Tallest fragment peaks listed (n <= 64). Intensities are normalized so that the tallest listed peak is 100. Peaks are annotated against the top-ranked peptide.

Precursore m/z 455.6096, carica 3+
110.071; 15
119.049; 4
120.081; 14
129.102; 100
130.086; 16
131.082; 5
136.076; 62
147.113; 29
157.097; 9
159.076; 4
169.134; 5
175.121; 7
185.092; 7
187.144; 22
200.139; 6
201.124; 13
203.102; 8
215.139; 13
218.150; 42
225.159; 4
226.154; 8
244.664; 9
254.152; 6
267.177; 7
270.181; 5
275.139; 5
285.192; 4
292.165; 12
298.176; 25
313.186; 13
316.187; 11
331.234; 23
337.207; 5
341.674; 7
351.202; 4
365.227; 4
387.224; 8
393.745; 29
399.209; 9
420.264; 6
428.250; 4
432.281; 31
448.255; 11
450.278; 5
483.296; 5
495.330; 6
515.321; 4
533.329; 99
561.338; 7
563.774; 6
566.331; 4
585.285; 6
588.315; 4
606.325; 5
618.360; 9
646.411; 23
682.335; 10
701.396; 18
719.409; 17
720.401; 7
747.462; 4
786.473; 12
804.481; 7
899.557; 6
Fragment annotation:
ion	m/z
y1 +K	147.113
y2 +A	218.150
y3 +L	331.234
y4 +T	432.281
y5 +T	533.329
y6 +I	646.411
y7 +T	747.462
y8 +G	804.481
b2 +YK	292.165
b4 +GV	448.255
b5 +L	561.338
b6 +G	618.360
b7 +T	719.409
y1-18	129.102
y1-17	130.086
y2-18	200.139
y2-17	201.124
y5-18	515.321
y7-18^2	365.227
y8-18	786.473
y9-18	899.557
y9-18^2	450.278
b2-17	275.139
b7-18	701.396
b7-18^2	351.202
int(GT-28)	131.082
int(GV)	157.097
int(GT)	159.076
int(TT-18)	185.092
int(TI-28)	187.144
int(TT)	203.102
int(TI)	215.139
int(GVL)	270.181
int(KGV)	285.192
int(TIT-18)	298.176
int(TIT)	316.187
int(TTLA)	387.224
imm. Y	136.076
Suggested sequence: YKGVLGTITTLAK
Match confidence: very strong
Close rivals: none found
Modified residues: none | Cleavages seen: 10 of 12 | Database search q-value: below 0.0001 | From protein: Mitochondrial brown fat uncoupling protein 1 (Ucp1, P12242) | Taxon: Mus musculus | Neutral mass: 1363.807 Da | Stretches of unproven order: Y1-K2, G3-V4

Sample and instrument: The sample material stems from Mus musculus. Experimental condition: genotype: wild type; material: heart; extract: integral membrane fraction (carbonate-extracted); time: adult. The enzyme used for digestion was trypsin.